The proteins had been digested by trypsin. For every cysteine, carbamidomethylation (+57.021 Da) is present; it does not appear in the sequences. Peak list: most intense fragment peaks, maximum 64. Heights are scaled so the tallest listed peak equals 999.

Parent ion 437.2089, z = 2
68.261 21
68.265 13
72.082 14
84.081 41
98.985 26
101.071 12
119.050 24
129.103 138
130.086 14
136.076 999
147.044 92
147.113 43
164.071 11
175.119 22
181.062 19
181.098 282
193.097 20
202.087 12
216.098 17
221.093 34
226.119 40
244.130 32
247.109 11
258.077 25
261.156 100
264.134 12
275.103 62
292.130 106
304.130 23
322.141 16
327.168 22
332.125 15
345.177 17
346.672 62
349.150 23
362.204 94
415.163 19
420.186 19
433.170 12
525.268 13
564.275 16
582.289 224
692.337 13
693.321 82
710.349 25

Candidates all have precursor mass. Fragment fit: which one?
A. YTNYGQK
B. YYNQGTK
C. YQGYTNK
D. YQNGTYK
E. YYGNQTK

C, peptide YQGYTNK.

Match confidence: 99%
Identified fragments:
y1 147.113
y2 261.156
y3 362.204
y4 525.268
y5 582.289
y6 710.349
b2 292.130
b3 349.150
y1-H2O 129.103
y1-NH3 130.086
y2-NH3 244.130
y3-NH3 345.177
y5-H2O 564.275
y6-H2O 692.337
y6-NH3 693.321
y6-H2O^2+ 346.672
b2-NH3 275.103
b3-NH3 332.125
a2 264.134
GY-CO internal 193.097
TN internal 216.098
GY internal 221.093
GYT-H2O internal 304.130
GYT internal 322.141
immonium K-NH3 84.081
immonium Q 101.071
immonium Y 136.076